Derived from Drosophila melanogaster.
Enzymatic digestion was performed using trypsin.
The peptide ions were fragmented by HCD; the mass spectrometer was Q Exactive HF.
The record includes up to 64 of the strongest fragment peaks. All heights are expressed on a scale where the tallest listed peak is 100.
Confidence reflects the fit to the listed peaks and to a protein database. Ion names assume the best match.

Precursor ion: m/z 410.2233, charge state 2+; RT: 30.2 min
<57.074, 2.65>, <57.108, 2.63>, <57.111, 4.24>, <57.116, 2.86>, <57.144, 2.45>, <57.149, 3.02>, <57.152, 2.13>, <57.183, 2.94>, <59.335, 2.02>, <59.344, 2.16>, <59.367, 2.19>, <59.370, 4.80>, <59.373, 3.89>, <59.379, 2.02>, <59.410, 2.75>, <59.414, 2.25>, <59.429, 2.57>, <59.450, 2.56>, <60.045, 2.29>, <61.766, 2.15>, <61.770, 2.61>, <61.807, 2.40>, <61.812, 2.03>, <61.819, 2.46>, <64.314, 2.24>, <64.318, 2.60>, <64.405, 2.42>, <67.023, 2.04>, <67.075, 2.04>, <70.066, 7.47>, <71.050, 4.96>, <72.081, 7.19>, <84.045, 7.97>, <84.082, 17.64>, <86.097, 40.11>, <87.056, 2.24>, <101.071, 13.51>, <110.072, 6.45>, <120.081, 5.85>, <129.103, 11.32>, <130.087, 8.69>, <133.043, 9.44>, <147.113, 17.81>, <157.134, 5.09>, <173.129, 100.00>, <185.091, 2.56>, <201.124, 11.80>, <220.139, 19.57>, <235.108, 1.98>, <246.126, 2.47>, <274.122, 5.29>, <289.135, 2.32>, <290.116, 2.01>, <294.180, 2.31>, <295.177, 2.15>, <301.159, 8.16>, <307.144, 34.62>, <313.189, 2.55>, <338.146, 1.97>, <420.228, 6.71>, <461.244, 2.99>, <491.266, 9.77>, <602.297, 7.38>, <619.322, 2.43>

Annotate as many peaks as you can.
- y1 +K, 147.113
- y2 +C[+57.0215], 307.144
- y3 +I, 420.228
- y4 +A, 491.266
- y5 +Q, 619.322
- b2 +SL, 201.124
- y1-H2O, 129.103
- y1-NH3, 130.087
- y2-H2O, 289.135
- y2-NH3, 290.116
- y5-NH3, 602.297
- a1, 60.045
- a2, 173.129
- int. IC[+57.0215]-CO, 246.126
- int. IC[+57.0215], 274.122
- int. LQA, 313.189
- immonium Q-NH3, 84.045
- immonium K-NH3, 84.082
- immonium L/I, 86.097
- immonium Q, 101.071
- immonium C(cam), 133.043

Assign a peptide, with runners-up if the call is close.
SLQAIC[+57.0215]K (prob. 99%)

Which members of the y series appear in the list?
y1, y2, y3, y4 and y5.

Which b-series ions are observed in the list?
b2.